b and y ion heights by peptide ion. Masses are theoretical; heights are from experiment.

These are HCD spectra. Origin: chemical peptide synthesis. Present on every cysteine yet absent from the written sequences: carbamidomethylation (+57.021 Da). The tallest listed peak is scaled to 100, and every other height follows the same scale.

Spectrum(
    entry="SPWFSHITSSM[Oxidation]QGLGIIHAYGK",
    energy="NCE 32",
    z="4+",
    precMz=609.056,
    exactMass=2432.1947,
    peaks={
    147.113: (18.6, "y1"),
    185.092: (32.6, "b2"),
    204.134: (41.9, "y2"),
    288.150: (14.0, "y5^2"),
    344.692: (18.6, "y6^2"),
    367.198: (34.9, "y3"),
    371.171: (14.0, "b3"),
    371.669: (9.3, "b6^2"),
    401.235: (4.7, "y7^2"),
    428.211: (2.3, "b7^2"),
    429.745: (30.2, "y8^2"),
    438.235: (46.5, "y4"),
    478.735: (7.0, "b8^2"),
    486.287: (9.3, "y9^2"),
    514.798: (11.6, "y10^2"),
    518.240: (7.0, "b4"),
    522.251: (4.7, "b9^2"),
    565.767: (4.7, "b10^2"),
    575.294: (67.4, "y5"),
    578.827: (4.7, "y11^2"),
    639.285: (7.0, "b11^2"),
    652.345: (7.0, "y12^2"),
    688.378: (69.8, "y6"),
    695.861: (7.0, "y13^2"),
    703.314: (9.3, "b12^2"),
    731.825: (11.6, "b13^2"),
    739.377: (11.6, "y14^2"),
    742.331: (16.3, "b6"),
    750.377: (9.3, "y20^3"),
    789.901: (14.0, "y15^2"),
    801.462: (14.0, "y7"),
    846.443: (4.7, "y16^2"),
    855.415: (4.7, "b7"),
    858.483: (100.0, "y8"),
    956.462: (4.7, "b8"),
    971.567: (14.0, "y9"),
    1028.589: (18.6, "y10"),
    1156.647: (2.3, "y11")
}
)

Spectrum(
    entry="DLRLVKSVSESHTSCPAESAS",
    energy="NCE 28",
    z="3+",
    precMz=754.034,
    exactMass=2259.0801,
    peaks={
    106.050: (6.2, "y1"),
    177.087: (20.3, "y2"),
    264.119: (14.1, "y3"),
    393.162: (7.8, "y4"),
    456.287: (3.1, "b8^2"),
    561.251: (18.8, "y6"),
    564.325: (3.1, "b10^2"),
    597.372: (9.4, "b5"),
    676.370: (12.5, "b12^2"),
    725.467: (3.1, "b6"),
    726.894: (14.1, "b13^2"),
    770.410: (14.1, "b14^2"),
    850.425: (100.0, "b15^2"),
    898.952: (4.7, "b16^2"),
    934.470: (57.8, "b17^2"),
    998.991: (81.2, "b18^2"),
    1042.507: (23.4, "b19^2"),
    1078.026: (4.7, "b20^2")
}
)

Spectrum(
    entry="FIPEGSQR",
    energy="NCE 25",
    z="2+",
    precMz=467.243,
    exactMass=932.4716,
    peaks={
    261.160: (8.0, "b2"),
    337.167: (100.0, "y6^2"),
    447.231: (7.0, "y4"),
    576.274: (4.0, "y5"),
    673.326: (48.0, "y6")
}
)

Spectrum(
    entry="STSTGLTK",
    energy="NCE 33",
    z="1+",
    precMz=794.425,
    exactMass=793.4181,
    peaks={
    147.113: (21.0, "y1"),
    189.087: (24.0, "b2"),
    248.160: (100.0, "y2"),
    361.245: (41.0, "y3"),
    377.167: (5.0, "b4"),
    418.266: (88.0, "y4"),
    434.188: (34.0, "b5"),
    519.314: (48.0, "y5"),
    547.272: (13.0, "b6"),
    606.346: (59.0, "y6"),
    648.320: (14.0, "b7"),
    707.393: (9.0, "y7")
}
)

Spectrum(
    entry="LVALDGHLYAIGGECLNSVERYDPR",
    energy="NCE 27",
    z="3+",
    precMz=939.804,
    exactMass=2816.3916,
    peaks={
    175.119: (3.0, "y1"),
    213.160: (2.0, "b2"),
    272.172: (100.0, "y2"),
    284.197: (5.0, "b3"),
    706.388: (4.0, "b7"),
    819.472: (5.0, "b8"),
    826.378: (2.0, "y14^2"),
    918.439: (3.0, "y16^2"),
    982.536: (2.0, "b9"),
    999.971: (7.0, "y17^2"),
    1053.573: (3.0, "b10"),
    1056.513: (3.0, "y18^2"),
    1125.042: (1.0, "y19^2"),
    1153.553: (3.0, "y20^2"),
    1166.657: (3.0, "b11"),
    1211.066: (4.0, "y21^2"),
    1273.621: (79.0, "b23^2"),
    1303.127: (3.0, "y23^2")
}
)

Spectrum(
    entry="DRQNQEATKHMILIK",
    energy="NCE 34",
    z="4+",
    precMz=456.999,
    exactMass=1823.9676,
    peaks={
    147.113: (100.0, "y1"),
    187.144: (11.0, "y3^2"),
    200.601: (2.0, "b3^2"),
    257.622: (23.0, "b4^2"),
    260.197: (42.0, "y2"),
    272.135: (37.0, "b2"),
    309.206: (3.0, "y5^2"),
    321.651: (12.0, "b5^2"),
    328.541: (1.0, "y8^3"),
    352.220: (4.0, "y9^3"),
    373.281: (29.0, "y3"),
    377.736: (17.0, "y6^2"),
    386.173: (4.0, "b6^2"),
    400.194: (38.0, "b3"),
    441.783: (9.0, "y7^2"),
    486.365: (16.0, "y4"),
    492.307: (52.0, "y8^2"),
    514.237: (45.0, "b4"),
    527.826: (30.0, "y9^2"),
    592.347: (10.0, "y10^2"),
    604.792: (2.0, "b10^2"),
    617.405: (11.0, "y5"),
    642.295: (13.0, "b5"),
    670.312: (4.0, "b11^2"),
    726.854: (4.0, "b12^2"),
    754.464: (16.0, "y6"),
    771.338: (3.0, "b6"),
    882.559: (2.0, "y7")
}
)